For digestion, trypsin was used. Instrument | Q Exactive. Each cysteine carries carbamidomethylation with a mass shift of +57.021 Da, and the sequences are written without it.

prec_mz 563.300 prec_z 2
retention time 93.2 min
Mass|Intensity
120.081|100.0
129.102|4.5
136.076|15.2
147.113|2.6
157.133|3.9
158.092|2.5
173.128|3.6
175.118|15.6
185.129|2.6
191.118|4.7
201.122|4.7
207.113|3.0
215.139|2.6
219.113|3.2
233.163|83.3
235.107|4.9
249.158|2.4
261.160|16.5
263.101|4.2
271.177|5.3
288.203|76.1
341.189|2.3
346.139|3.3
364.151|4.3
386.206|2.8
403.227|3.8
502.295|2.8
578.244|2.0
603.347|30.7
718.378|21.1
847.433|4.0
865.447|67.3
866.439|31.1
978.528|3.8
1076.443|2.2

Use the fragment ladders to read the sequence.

At charge 2+, a precursor m/z of 563.300 gives a neutral mass of 1124.585 Da.

y-ion ladder, read starting at the C-terminus, from H2O plus a proton (19.018):
y1 175.118: +156.100 = R
y2 288.203: +113.085 = L/I
y3 403.227: +115.024 = D
y4 502.295: +99.068 = V
y5 603.347: +101.052 = T
y6 718.378: +115.031 = D
y7 865.447: +147.069 = F
y8 978.528: +113.081 = L/I
Delta mass, final y ion to intact peptide (MH+): 147.06 = F

FIFDTVDIR is the matched peptide, and its calculated mass is 1124.587 Da. The mass differences alone cannot distinguish L from I.

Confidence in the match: 0.99
Annotated peaks:
ion	m/z
Imm-F	120.081
a(2)	233.163
y(2)	288.203
y(7)	865.447
y(5)	603.347
y(6)	718.378
b(2)	261.160
y(1)	175.118
y(2)-NH3	271.177
int(FD-CO)	235.107
int(TV)	201.122
int(FDT)	364.151
int(FD)	263.101
y(7)-H2O	847.433
y(8)	978.528
y(3)	403.227
int(TV-CO)	173.128
int(FDT-H2O)	346.139
y(3)-NH3	386.206
y(4)	502.295
y(1)-NH3	158.092